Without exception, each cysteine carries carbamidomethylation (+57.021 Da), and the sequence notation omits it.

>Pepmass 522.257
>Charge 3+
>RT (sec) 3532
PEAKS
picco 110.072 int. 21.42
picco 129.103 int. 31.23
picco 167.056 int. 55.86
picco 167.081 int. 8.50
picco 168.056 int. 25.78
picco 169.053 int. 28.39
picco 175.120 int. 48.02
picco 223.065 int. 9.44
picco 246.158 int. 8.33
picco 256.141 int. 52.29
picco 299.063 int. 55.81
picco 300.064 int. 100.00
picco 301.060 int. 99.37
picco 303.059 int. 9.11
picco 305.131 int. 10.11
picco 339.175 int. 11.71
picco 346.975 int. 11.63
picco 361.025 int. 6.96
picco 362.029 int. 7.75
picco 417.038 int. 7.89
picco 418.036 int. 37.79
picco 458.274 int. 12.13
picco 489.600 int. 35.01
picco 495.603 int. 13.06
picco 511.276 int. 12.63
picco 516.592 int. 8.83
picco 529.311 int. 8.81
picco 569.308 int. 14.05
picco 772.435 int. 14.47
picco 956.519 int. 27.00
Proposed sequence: RERS[Phospho]PSGSVAPSVR - good
Elemental formula: C60H106N23O24P | Calculated monoisotopic mass: 1563.7519 Da | Cleavages seen: 5 of 13 | Organism: Caenorhabditis elegans | Neutral mass: 1563.749 Da | Order not fixed by the main ion series: R1-S4, P5-S6, G7-V9, P11-V13
Explained peaks:
175.120,y1 +R
458.274,y4 +PSV
529.311,y5 +A
772.435,y8 +GSV
956.519,y10 +PS
305.131,b4^2
511.276,b4-H3PO4
256.141,b4-H3PO4^2
489.600,precursor-H3PO4^3

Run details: This sample is of Caenorhabditis elegans origin. Recorded for this sample: material: whole animals, neuronal proteins labelled by TurboID; genotype: pan-neuronal pkc-1(A160E) gain of function; pan-neuronal TurboID; time: young adult; extract: streptavidin-enriched proteins, phosphopeptides. The peptides come from proteins digested with trypsin. How were the spectra acquired? On Q Exactive HF, using HCD.